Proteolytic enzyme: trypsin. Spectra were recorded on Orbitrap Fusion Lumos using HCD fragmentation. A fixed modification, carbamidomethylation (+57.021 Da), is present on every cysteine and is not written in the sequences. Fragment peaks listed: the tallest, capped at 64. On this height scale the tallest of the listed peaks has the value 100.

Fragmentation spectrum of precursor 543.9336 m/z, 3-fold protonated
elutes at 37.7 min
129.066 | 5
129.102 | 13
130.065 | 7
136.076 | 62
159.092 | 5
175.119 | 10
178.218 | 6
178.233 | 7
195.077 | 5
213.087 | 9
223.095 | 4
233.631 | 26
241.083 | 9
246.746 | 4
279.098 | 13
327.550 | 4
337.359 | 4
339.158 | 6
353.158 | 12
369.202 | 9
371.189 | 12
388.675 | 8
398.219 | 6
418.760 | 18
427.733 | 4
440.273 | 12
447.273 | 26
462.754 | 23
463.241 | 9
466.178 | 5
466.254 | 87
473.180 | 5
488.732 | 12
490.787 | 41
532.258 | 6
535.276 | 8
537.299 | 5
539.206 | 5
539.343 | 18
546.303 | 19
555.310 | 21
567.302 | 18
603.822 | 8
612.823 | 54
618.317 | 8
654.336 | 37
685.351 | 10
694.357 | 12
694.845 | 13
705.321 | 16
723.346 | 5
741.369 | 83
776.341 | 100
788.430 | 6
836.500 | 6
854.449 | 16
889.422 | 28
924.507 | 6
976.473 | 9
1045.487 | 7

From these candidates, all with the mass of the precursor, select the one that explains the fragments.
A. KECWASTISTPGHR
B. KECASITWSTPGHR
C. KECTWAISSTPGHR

KECTWAISSTPGHR, candidate C.

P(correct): 99%
Explained peaks:
159.092 Imm-W
175.119 y(1)
233.631 y(4)++
353.158 b(5)++
369.202 y(3)
371.189 y(7)++
388.675 b(6)++
427.733 y(8)++
463.241 y(9)++
466.254 y(4)
488.732 b(8)++
567.302 y(5)
654.336 y(6)
723.346 y(7)-H2O
741.369 y(7)
776.341 b(6)
854.449 y(8)
889.422 b(7)
976.473 b(8)
1045.487 b(9)-H2O